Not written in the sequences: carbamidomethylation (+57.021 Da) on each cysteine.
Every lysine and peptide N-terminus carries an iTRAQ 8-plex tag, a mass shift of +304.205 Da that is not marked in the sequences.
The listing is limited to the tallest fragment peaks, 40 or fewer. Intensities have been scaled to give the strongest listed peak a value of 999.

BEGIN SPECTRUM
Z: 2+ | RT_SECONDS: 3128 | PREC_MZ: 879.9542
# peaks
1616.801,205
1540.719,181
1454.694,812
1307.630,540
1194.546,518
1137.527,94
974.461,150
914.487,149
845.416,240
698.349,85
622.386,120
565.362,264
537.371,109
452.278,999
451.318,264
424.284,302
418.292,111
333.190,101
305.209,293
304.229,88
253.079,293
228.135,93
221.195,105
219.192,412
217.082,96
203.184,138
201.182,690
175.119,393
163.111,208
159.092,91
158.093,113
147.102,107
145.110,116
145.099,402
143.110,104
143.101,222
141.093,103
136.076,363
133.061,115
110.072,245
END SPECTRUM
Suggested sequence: FLGYEFTTYGTR
How sure: very strong
Also possible: none close
Modified residues: only the fixed ones; Calculated mass: 1757.8931 Da; Matched intensity: 45%; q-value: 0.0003; From protein: Innexin (inx, A0A3R7MI87); Organism: Penaeus vannamei; Measured neutral mass: 1757.894 Da; Order taken from the database: T7-Y9, G10-T11
Assignments:
| m/z | ion |
|---|---|
| 136.08 | imm. Y |
| 158.09 | y1-NH3 |
| 175.12 | y1 |
| 333.19 | y3 |
| 424.28 | a1 |
| 452.28 | b1 |
| 537.37 | a2 |
| 565.36 | b2 |
| 622.39 | b3 |
| 698.35 | y6 |
| 845.42 | y7 |
| 914.49 | b5 |
| 974.46 | y8 |
| 1137.53 | y9 |
| 1194.55 | y10 |
| 1307.63 | y11 |

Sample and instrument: Sample source (organism): Penaeus vannamei. Conditions of this sample: material: hepatopancreas; treatment: white spot syndrome virus infection; time: 12 h post infection. Proteolysis: trypsin. The spectra were recorded on Q Exactive HF.